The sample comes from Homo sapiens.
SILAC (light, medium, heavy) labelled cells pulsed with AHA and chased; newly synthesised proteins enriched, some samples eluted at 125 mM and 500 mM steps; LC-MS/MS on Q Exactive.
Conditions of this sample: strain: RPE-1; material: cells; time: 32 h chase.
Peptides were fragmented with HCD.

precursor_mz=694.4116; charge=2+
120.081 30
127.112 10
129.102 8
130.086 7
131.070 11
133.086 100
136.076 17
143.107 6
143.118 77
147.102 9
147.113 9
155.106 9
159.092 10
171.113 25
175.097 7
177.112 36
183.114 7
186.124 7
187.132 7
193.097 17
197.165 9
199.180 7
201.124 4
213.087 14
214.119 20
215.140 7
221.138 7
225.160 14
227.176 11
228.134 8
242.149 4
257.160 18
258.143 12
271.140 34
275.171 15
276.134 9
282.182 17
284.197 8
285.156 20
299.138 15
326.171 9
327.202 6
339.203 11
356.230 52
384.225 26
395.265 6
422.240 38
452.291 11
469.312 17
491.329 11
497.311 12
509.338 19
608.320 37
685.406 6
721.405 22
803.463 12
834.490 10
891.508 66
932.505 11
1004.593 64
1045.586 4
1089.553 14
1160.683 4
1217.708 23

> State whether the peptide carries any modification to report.
No, there is none to report.

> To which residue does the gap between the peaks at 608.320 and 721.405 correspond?
The interval measures 113.085 and matches leucine or isoleucine (L/I), residue mass 113.084.

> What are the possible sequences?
{"GIGGVLGLLWFQK": 0.99}

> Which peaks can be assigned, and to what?
120.081 (immonium F), 129.102 (y1-H2O+), 130.086 (y1-NH3+), 143.118 (a2+), 147.113 (y1+), 159.092 (immonium W), 171.113 (b2+), 199.180 (int LL-CO), 214.119 (int GGV), 227.176 (int LL), 228.134 (b3+), 257.160 (y2-H2O+), 258.143 (y2-NH3+), 275.171 (y2+), 276.134 (int FQ), 284.197 (int LGL), 285.156 (b4+), 327.202 (int IGGV), 356.230 (a5+), 384.225 (b5+), 422.240 (y3+), 469.312 (a6+), 497.311 (b6+), 608.320 (y4+), 685.406 (precursor-H2O++), 721.405 (y5+), 834.490 (y6+), 891.508 (y7+), 1004.593 (y8+), 1160.683 (y10+), 1217.708 (y11+)

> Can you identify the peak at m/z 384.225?
The identity of the m/z 384.225 peak is b5+: the first 5 residues (GIGGV), charge 1+.

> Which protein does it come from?
ATP-citrate synthase (ACLY, P53396), residues 868 to 880.